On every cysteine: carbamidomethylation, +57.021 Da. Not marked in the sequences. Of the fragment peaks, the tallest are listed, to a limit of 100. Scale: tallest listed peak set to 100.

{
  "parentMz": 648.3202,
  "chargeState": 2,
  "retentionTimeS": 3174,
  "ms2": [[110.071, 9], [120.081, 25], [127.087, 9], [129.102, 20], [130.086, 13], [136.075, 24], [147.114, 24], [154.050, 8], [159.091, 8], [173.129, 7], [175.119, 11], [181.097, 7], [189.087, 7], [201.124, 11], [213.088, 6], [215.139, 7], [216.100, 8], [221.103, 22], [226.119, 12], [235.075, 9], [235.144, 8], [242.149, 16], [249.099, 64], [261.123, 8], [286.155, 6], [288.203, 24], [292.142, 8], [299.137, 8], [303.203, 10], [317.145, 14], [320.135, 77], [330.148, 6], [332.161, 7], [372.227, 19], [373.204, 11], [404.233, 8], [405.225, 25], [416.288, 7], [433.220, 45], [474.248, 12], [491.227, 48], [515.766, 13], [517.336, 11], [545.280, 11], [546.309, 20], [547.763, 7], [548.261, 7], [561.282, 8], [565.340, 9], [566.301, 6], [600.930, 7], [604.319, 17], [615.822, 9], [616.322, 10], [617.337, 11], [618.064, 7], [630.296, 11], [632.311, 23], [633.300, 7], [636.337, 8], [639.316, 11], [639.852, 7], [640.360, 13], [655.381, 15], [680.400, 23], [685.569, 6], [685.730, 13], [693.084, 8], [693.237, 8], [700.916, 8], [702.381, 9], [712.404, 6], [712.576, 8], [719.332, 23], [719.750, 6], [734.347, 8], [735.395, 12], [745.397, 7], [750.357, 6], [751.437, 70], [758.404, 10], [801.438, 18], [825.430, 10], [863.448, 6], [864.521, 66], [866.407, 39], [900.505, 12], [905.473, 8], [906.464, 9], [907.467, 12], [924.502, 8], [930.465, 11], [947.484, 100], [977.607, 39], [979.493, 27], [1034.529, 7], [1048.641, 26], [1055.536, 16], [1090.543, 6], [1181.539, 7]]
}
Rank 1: TSQLFDLPCSK, probability 99%
PTMs: only the fixed ones; Intensity explained: 17%; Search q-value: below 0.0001; Protein match: Ataxin-1 (Atxn1, P54254); Taxon: Mus musculus
Matched peaks:
* 147.114 = y1
* 491.227 = y4
* 604.319 = y5
* 719.332 = y6
* 866.407 = y7
* 979.493 = y8
* 189.087 = b2
* 317.145 = b3
* 129.102 = y1-H2O
* 130.086 = y1-NH3
* 299.137 = b3-H2O
* 639.316 = prec-H2O++
* 120.081 = F immonium

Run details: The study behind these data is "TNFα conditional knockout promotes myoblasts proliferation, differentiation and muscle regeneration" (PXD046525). Biological source: Mus musculus. Sample conditions: material: primary myoblasts; genotype: floxed control (Tnf flox); time: 2 days differentiation; extract: nuclear protein fraction. The proteins had been digested by trypsin. The instrument in this experiment was Orbitrap Exploris 480; ions were fragmented by HCD.